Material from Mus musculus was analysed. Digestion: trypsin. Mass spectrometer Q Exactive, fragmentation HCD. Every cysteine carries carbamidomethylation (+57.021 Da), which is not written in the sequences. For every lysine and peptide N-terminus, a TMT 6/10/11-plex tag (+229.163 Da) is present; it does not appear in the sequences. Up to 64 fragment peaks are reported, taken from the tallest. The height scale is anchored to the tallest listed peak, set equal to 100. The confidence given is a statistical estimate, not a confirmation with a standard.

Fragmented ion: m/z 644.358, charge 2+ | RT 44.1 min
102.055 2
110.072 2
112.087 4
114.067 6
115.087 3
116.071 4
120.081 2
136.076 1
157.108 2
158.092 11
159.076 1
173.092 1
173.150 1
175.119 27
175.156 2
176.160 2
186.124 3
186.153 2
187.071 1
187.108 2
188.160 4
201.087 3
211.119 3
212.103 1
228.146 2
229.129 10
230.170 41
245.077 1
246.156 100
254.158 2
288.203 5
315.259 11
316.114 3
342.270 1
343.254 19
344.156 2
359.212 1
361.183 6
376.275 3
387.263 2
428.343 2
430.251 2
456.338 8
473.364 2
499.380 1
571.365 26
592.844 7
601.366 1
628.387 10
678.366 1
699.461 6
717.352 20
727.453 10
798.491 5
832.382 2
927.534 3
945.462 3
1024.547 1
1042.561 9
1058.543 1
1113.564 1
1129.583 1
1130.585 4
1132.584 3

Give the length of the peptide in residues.
It contains 10 residues.

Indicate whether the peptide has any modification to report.
Modifications to report: none.

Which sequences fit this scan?
LLDGVAEDAR, near certain

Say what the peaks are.
y(2) = 246.156, intact tag = 230.170, y(1) = 175.119, b(3) = 571.365, y(7) = 717.352, b(1) = 343.254, a(1) = 315.259, y(1)-NH3 = 158.092, b(4) = 628.387, b(5) = 727.453, y(2)-NH3 = 229.129, b(8) = 1042.561, b(2) = 456.338, a(5) = 699.461, y(3) = 361.183, b(6) = 798.491, imm. R-NH3 = 112.087, y(9) = 945.462, b(7) = 927.534, internal AE = 201.087, internal AED = 316.114, y(1)-H2O = 157.108, imm. E = 102.055, y(2)-H2O = 228.146, y(8) = 832.382, a(2) = 428.343, y(3)-NH3 = 344.156, b(8)-H2O = 1024.547, internal DA = 187.071, internal DA-CO = 159.076, internal ED = 245.077, internal AE-CO = 173.092

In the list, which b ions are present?
b1, b2, b3, b4, b5, b6, b7 and b8.